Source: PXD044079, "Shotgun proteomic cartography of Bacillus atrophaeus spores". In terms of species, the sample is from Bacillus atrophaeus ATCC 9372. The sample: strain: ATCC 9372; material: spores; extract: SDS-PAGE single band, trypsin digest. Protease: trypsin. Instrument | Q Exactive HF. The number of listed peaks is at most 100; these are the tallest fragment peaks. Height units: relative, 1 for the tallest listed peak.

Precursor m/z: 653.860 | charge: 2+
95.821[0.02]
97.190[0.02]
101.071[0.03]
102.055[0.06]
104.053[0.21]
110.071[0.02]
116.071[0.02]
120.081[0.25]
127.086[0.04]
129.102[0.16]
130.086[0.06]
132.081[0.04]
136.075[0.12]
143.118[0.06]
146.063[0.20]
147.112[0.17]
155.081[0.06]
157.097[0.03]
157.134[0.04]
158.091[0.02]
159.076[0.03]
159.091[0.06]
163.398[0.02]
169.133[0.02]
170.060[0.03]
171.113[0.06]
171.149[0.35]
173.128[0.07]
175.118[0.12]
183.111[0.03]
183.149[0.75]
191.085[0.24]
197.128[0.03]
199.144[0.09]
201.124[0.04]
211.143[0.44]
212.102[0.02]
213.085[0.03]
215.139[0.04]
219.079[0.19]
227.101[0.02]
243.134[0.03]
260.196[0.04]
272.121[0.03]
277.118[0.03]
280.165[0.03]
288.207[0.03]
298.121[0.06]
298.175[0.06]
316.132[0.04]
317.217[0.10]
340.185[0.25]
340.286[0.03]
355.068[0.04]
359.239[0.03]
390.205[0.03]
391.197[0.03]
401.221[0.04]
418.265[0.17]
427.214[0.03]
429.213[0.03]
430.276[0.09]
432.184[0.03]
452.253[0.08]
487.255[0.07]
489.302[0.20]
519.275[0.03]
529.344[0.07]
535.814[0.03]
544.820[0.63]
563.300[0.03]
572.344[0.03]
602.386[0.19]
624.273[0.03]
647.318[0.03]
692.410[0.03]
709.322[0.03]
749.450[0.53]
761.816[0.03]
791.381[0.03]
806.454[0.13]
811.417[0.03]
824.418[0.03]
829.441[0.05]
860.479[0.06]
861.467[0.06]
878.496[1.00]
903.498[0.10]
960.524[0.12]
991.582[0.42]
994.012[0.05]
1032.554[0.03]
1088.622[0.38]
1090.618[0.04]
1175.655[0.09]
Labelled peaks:
- 147.11: y1
- 260.20: y2
- 317.22: y3
- 418.27: y4
- 489.30: y5
- 602.39: y6
- 749.45: y7
- 878.50: y8
- 991.58: y9
- 1088.62: y10
- 544.82: y10^2
- 1175.66: y11
- 219.08: b2
- 316.13: b3
- 429.21: b4
- 129.10: y1-H2O
- 130.09: y1-NH3
- 860.48: y8-H2O
- 861.47: y8-NH3
- 535.81: y10-H2O^2
- 298.12: b3-H2O
- 191.09: a2
- 401.22: a4
- 143.12: int GL-CO
- 159.08: int TG
- 171.11: int GL
- 183.15: int PL-CO
- 211.14: int PL
- 215.14: int LE-CO
- 243.13: int LE
- 277.12: int EF
- 280.17: int SPL-H2O
- 298.18: int SPL
- 340.19: int PLE
- 427.21: int SPLE
- 487.26: int PLEF
- 102.06: imm(E)
- 104.05: imm(M)
- 120.08: imm(F)
Interpretation: MSPLEFLATGLK
Estimated confidence: almost certain, 99%
PTMs: none
Elemental formula: C60H99N13O17S
Calculated monoisotopic mass: 1305.7003 Da
Backbone bonds with an ion: 11 of 11
Species: Bacillus atrophaeus
Precursor neutral mass: 1305.705 Da